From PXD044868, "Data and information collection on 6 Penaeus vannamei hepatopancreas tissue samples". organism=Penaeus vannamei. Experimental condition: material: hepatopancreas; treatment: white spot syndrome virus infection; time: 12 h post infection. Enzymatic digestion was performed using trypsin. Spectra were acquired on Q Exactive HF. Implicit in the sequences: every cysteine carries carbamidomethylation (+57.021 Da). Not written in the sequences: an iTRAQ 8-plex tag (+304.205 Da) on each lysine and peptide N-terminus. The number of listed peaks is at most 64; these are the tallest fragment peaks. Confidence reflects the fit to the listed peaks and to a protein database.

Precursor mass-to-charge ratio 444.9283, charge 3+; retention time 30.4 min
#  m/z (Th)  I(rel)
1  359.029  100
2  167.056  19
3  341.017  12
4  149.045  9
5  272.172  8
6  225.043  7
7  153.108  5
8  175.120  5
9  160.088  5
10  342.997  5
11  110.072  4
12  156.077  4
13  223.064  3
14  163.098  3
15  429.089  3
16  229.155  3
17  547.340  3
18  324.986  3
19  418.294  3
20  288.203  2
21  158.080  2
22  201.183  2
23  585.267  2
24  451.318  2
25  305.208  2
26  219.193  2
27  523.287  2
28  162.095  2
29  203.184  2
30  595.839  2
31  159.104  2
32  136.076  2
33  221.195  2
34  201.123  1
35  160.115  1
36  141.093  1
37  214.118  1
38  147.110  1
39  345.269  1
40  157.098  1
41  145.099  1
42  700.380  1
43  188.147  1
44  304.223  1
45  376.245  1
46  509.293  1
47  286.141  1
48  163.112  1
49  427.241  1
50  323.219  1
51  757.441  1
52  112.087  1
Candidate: DRPPFQLR (90%)
Modifications: only the fixed ones | Theoretical neutral mass: 1331.7617 Da | Mass error: +1.0 ppm | Bond coverage: 3 of 7
Fragment matches: 112.09: immonium R-NH3, 175.12: y1+, 288.20: y2+, 523.29: b6++, 757.44: y6+